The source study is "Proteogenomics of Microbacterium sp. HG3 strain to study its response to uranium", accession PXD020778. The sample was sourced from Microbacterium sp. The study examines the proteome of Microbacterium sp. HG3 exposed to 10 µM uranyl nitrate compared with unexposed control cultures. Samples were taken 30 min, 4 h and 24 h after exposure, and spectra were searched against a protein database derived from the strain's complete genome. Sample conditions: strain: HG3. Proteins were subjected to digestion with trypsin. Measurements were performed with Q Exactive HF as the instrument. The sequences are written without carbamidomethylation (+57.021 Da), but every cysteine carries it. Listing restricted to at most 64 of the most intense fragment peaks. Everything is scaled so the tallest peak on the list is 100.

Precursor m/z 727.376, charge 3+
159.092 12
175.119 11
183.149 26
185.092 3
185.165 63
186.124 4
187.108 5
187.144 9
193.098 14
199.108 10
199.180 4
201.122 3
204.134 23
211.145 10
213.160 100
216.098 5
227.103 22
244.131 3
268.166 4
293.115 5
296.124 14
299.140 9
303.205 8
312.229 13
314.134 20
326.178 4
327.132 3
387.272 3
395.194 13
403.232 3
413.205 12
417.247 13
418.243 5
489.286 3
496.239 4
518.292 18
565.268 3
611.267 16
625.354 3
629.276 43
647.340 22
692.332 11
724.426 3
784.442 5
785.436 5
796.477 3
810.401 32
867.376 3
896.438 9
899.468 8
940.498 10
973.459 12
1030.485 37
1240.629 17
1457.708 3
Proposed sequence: IVVPESVTDPLGYYETNVGK (0.99)
Modifications: none
Molecular formula: C99H154N22O33
Intensity explained: 78%
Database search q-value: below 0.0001
Neutral mass: 2179.106 Da
Explained peaks: [(183.15, "int(PL-CO)"), (185.17, "a2"), (186.12, "y2-H2O"), (187.11, "y2-NH3"), (199.11, "int(PE-CO)"), (201.12, "int(VT)"), (204.13, "y2"), (211.15, "int(PL)"), (213.16, "b2"), (216.10, "int(TN)"), (227.10, "int(PE)"), (268.17, "int(PLG)"), (293.12, "int(YE)"), (296.12, "int(PES-H2O)"), (299.14, "int(YY-CO)"), (303.21, "y3"), (312.23, "b3"), (314.13, "int(PES)"), (327.13, "int(YY)"), (413.21, "int(VPES)"), (417.25, "y4"), (518.29, "y5"), (625.35, "b6"), (629.28, "int(PESVTD)"), (647.34, "y6"), (724.43, "b7"), (810.40, "y7"), (940.50, "b9"), (973.46, "y8"), (1030.49, "y9"), (1240.63, "y11")]